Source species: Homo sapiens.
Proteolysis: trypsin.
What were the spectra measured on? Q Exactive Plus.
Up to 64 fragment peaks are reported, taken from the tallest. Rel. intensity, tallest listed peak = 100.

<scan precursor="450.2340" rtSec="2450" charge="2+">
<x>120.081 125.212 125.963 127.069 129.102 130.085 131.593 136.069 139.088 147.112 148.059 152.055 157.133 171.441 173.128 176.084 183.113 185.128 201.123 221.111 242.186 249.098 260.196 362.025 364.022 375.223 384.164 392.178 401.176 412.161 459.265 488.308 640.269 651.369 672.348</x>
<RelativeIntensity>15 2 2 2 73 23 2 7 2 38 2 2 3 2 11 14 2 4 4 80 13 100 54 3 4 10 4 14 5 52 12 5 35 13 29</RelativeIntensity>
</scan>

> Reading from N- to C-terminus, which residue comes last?
Lysine, K.

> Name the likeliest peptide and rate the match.
[-17.0265]-QHYIDLK
Probability correct: 99%
Competing matches: n/a

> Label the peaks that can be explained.
249.10 [b2], 129.10 [y1-H2O], 260.20 [y2], 412.16 [b3], 147.11 [y1], 640.27 [b5], 130.09 [y1-NH3], 392.18 [int. YID], 242.19 [y2-H2O], 651.37 [y5], 375.22 [y3], 488.31 [y4], 384.16 [a3]

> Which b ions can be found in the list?
b2, b3 and b5.

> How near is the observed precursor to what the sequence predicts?
Compared with the calculated m/z (450.2347), the error amounts to -1.6 ppm.

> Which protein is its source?
Putative nucleoside diphosphate kinase (NME2P1, O60361), residues 35 to 41; the same sequence is also encoded elsewhere (other genes: 1).